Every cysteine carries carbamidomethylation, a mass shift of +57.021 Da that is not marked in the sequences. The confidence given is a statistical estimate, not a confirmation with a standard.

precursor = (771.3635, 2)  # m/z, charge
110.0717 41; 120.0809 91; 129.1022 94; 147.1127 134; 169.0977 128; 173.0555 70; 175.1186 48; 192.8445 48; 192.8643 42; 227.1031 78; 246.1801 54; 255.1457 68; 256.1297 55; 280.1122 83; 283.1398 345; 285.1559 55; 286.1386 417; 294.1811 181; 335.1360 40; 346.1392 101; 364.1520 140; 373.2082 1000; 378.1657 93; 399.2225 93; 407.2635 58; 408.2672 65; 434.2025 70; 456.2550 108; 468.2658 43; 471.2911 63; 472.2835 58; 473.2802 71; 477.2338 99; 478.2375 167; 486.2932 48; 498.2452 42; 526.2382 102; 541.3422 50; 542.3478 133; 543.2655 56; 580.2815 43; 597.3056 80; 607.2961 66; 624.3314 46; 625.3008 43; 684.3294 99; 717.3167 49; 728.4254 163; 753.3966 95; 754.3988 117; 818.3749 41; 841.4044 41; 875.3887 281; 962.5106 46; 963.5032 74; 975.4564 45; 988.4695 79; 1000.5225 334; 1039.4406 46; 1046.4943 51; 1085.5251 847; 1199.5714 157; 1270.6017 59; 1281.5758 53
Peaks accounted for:
1085.5251,y(9)
283.1398,internal PAN
875.3887,y(7)
1199.5714,y(10)
684.3294,y(12)++
988.4695,b(10)
1270.6017,y(11)
543.2655,y(9)++
256.1297,internal SPA
717.3167,y(5)
175.1186,y(1)
818.3749,y(6)
Sequence: SSPANPIGTYEYSR
Posterior probability: 99%
Mods: none
Precursor error: -2.2 ppm
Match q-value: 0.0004
Residues the ladder does not order: P6-I7, E11-S13

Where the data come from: For digestion, trypsin was used. Dissociation method: HCD.